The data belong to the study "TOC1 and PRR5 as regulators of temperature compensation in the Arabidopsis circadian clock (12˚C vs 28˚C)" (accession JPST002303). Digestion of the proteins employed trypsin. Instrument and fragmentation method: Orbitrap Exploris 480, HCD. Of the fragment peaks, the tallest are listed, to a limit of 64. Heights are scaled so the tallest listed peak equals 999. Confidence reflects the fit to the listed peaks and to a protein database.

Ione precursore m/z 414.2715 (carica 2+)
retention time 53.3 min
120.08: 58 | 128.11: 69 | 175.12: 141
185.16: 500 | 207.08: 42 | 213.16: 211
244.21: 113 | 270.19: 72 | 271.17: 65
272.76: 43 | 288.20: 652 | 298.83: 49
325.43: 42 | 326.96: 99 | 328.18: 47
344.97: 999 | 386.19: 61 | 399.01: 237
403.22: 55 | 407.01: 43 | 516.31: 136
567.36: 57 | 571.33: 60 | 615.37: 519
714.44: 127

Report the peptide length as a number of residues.
A total of 7 residues.

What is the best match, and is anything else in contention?
IVVLDIR - 99%

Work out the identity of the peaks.
175.12 y1; 288.20 y2; 403.22 y3; 516.31 y4; 615.37 y5; 714.44 y6; 213.16 b2; 270.19 y2-H2O; 271.17 y2-NH3; 386.19 y3-NH3; 185.16 a2; 328.18 internal VLD